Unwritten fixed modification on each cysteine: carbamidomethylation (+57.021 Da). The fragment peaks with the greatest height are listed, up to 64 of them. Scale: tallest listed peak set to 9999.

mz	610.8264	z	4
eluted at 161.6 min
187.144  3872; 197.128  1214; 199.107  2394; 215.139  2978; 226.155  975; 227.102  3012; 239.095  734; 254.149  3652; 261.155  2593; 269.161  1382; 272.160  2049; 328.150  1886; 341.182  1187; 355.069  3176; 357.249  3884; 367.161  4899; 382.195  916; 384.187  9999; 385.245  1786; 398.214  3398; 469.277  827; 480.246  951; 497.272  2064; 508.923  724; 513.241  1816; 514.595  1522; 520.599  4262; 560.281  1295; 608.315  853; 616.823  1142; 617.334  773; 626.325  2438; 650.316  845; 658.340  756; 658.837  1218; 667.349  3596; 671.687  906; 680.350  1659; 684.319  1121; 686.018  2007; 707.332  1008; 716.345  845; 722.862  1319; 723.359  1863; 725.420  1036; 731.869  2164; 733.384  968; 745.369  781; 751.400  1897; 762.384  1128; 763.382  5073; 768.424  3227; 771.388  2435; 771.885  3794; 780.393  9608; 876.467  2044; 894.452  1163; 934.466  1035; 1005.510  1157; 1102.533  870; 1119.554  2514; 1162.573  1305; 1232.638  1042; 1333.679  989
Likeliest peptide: LTGIPK[Carbamyl]DLPETLNELHLDHNK, 85%; alternatively [Carbamyl]-LTGIPKDLPETLNELHLDHNK, 15%
The doubt is over which residue is modified.
Modifications: carbamylation on K6; Formula: C107H174N30O35; Monoisotopic mass: 2439.2758 Da; Error: +0.3 ppm; Cleavages seen: 17 of 20; From protein: Biglycan (BGN, P21810); Residues: 220-240; Species: Homo sapiens; Observed mass: 2439.276 Da
Peak annotations (best match):
| m/z | ion |
|---|---|
| 384.19 | int. PK[Carbamyl]D |
| 780.39 | y13^2 |
| 763.38 | y6 |
| 520.60 | y13^3 |
| 357.25 | a4 |
| 187.14 | a2 |
| 771.89 | y13-NH3^2 |
| 254.15 | b3-H2O |
| 667.35 | y11^2 |
| 398.21 | y3 |
| 768.42 | b7 |
| 227.10 | int. PE |
| 215.14 | b2 |
| 261.16 | y2 |
| 1119.55 | y9 |
| 626.33 | y5 |
| 771.39 | y13-H2O^2 |
| 199.11 | int. PE-CO |
| 731.87 | y12^2 |
| 497.27 | int. IPK[Carbamyl]D |
| 272.16 | b3 |
| 876.47 | y7 |
| 686.02 | y17^3 |
| 751.40 | b7-NH3 |
| 328.15 | int. PET |
| 723.36 | y12-NH3^2 |
| 513.24 | y4 |
| 385.25 | b4 |
| 269.16 | int. PK[Carbamyl] |
| 722.86 | y12-H2O^2 |
| 560.28 | y9^2 |
| 658.84 | y11-NH3^2 |
| 197.13 | b2-H2O |
| 894.45 | y15^2 |
| 1005.51 | y8 |
| 616.82 | y10^2 |
| 684.32 | int. PETLNE |
| 1232.64 | y10 |
| 1333.68 | y11 |
| 382.20 | y6^2 |
| 1102.53 | y9-NH3 |
| 608.32 | y5-H2O |
| 745.37 | y6-H2O |
| 658.34 | y11-H2O^2 |

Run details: Material from Homo sapiens was analysed. Experimental condition: material: saphenous vein tissue; clinical group: normal saphenous vein; extract: 4 M guanidine hydrochloride extract. Proteolysis was carried out with trypsin. Precursor fragmentation: HCD.